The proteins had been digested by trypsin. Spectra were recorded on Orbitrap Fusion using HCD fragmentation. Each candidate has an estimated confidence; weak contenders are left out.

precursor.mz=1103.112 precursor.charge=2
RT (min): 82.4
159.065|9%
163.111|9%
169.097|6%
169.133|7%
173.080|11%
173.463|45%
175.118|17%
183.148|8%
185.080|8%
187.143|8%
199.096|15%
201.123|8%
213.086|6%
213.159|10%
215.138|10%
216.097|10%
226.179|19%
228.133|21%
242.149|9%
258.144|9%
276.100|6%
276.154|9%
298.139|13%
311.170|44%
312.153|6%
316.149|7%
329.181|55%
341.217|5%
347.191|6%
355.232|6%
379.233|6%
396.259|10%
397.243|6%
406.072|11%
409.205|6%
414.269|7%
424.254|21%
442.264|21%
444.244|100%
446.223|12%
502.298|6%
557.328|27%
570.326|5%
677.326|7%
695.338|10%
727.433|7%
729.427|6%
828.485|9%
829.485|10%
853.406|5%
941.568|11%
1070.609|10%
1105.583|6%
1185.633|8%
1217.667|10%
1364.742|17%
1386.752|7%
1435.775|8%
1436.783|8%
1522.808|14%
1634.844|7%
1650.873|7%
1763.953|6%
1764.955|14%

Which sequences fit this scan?
INTILQSAFFELTGIIPAEK - 0.99

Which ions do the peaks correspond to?
  169.097 int. PA
  187.143 int. TI-CO
  215.138 int. TI
  216.097 int. NT
  228.133 b2
  242.149 int. LQ
  258.144 y2-H2O
  276.154 y2
  298.139 int. PAE
  311.170 b3-H2O
  312.153 b3-NH3
  329.181 b3
  347.191 y3
  355.232 int. ILQ
  414.269 a4
  424.254 b4-H2O
  442.264 b4
  444.244 y4
  557.328 y5
  727.433 y7
  828.485 y8
  941.568 y9
  1070.609 y10
  1217.667 y11
  1364.742 y12
  1435.775 y13
  1436.783 y13 isotope
  1522.808 y14
  1650.873 y15
  1763.953 y16

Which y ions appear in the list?
y2, y3, y4, y5, y7, y8, y9, y10, y11, y12, y13, y14, y15 and y16.

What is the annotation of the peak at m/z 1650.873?
Peak at m/z 1650.873, assigned y15: the last 15 residues (QSAFFELTGIIPAEK), charge 1+.